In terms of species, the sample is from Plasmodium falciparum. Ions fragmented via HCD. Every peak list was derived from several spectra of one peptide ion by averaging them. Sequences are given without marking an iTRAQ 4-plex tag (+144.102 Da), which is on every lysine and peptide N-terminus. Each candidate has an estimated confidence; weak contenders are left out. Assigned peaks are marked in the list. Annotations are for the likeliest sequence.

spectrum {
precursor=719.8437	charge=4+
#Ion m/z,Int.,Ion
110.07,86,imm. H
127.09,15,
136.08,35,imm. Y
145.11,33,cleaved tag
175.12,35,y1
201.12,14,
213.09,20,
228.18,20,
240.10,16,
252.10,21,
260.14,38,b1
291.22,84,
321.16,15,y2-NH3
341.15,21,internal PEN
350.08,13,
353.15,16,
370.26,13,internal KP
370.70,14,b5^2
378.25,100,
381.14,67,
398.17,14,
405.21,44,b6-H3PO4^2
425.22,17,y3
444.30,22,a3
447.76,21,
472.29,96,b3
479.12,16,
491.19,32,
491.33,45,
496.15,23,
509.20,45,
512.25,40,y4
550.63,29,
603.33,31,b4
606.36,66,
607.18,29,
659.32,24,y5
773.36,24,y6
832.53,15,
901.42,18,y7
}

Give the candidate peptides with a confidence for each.
#1 DLVMHS[Phospho]IDKPENVEQNFSSYR, probability 0.99

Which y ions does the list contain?
y1, y3, y4, y5, y6 and y7.

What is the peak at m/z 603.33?
m/z 603.33 is assigned as b4, that is, the first 4 residues (DLVM), charge 1+.

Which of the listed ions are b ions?
b1, b3, b4 and b5.